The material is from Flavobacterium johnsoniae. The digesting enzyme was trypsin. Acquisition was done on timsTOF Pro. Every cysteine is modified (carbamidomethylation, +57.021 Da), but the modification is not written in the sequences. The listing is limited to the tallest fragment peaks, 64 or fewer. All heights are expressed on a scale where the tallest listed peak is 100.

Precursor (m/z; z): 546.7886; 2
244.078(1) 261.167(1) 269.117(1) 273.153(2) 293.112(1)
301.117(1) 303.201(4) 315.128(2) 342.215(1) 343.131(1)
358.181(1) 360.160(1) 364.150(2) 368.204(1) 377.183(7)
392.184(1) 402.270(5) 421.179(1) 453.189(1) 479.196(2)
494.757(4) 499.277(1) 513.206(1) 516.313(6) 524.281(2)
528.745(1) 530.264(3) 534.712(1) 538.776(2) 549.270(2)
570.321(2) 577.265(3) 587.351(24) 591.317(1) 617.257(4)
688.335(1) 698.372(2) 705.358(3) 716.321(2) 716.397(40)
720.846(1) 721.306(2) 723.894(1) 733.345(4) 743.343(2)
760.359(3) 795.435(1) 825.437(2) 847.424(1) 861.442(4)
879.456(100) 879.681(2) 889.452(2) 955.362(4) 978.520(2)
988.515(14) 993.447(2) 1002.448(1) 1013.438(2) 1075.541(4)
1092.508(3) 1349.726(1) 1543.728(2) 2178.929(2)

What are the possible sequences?
NVYEANVGVK, probability 0.99

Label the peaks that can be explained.
y3	303.201
y4	402.270
y5	516.313
y6	587.351
y7	716.397
y8	879.456
y9	978.520
b3	377.183
b5	577.265
y6-NH3	570.321
y7-H2O	698.372
y8-H2O	861.442
b3-NH3	360.160
a5	549.270
int(YE)	293.112
int(EAN)	315.128
int(YEA)	364.150
int(VYE)	392.184

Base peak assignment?
Assignment for m/z 879.456: y8, i.e. the last 8 residues (YEANVGVK), charge 1+.

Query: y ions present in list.
y3, y4, y5, y6, y7, y8 and y9.

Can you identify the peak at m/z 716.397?
m/z 716.397: y7, the last 7 residues (EANVGVK), charge 1+.